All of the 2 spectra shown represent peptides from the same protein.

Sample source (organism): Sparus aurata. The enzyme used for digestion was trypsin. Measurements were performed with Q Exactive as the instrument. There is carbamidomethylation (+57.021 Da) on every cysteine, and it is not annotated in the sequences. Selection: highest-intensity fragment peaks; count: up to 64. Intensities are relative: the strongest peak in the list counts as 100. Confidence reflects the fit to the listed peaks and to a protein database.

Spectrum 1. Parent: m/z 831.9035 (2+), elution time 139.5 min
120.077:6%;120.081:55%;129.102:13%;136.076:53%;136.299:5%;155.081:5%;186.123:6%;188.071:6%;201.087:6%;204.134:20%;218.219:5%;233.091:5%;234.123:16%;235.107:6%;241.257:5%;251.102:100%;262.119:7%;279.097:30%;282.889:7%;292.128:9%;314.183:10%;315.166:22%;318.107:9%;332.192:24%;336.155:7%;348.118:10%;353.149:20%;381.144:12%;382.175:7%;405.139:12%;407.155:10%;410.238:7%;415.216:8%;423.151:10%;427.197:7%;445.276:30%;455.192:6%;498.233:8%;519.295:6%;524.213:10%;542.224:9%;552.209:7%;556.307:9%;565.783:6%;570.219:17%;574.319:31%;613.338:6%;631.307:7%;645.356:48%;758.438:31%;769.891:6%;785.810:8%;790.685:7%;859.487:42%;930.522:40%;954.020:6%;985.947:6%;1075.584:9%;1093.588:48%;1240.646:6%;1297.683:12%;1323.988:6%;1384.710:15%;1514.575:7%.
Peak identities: y2 = 204.13, y3 = 332.19, y4 = 445.28, y5 = 574.32, y6 = 645.36, y7 = 758.44, y8 = 859.49, y9 = 930.52, y10 = 1093.59, y11 = 1240.65, y12 = 1297.68, y13 = 1384.71, b2 = 279.10, b4 = 423.15, b5 = 570.22, y1-H2O = 129.10, y2-H2O = 186.12, y3-H2O = 314.18, y3-NH3 = 315.17, y5-H2O = 556.31, y10-H2O = 1075.58, b3-H2O = 348.12, b4-H2O = 405.14, b5-H2O = 552.21, a2 = 251.10, a5 = 542.22, internal AE = 201.09, internal YA = 235.11, internal SGF = 292.13, internal YAT = 336.16, internal FYA = 382.18, internal TIAE = 415.22, internal YSGF = 455.19, imm F = 120.08, imm Y = 136.08
Best match: DYSGFYATIAELQGK
Estimated confidence: confident

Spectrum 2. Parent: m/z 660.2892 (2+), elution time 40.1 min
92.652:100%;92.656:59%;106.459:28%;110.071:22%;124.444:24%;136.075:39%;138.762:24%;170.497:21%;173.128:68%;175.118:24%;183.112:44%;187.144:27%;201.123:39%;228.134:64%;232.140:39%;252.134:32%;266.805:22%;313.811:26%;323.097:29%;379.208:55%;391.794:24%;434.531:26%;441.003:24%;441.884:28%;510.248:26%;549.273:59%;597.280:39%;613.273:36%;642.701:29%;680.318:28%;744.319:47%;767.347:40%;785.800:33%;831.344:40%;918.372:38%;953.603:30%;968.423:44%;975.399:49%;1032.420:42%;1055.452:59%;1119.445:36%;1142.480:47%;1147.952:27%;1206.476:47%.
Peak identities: y1 = 175.12, y2 = 232.14, y3 = 379.21, y4 = 510.25, y5 = 597.28, y6 = 744.32, y7 = 831.34, y8 = 918.37, y9 = 975.40, y10 = 1032.42, y11 = 1119.45, y12 = 1206.48, b2 = 201.12, y6-CH4SO = 680.32, y7-CH4SO = 767.35, y10-CH4SO = 968.42, y11-CH4SO = 1055.45, y12-CH4SO = 1142.48, b2-H2O = 183.11, a2 = 173.13
Best match: ISSGGSSM(ox)SMFGR
Estimated confidence: fairly confident
Other possibilities: ISSGGSSMSM(ox)FGR (doubtful)

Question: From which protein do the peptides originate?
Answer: Keratin, type I cytoskeletal 13-like (LOC115575999, A0A671WEC4).

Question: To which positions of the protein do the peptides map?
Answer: ISSGGSSMSMFGR (37-49), DYSGFYATIAELQGK (145-159).

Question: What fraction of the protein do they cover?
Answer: covered=28; length=461 residues; coverage=6%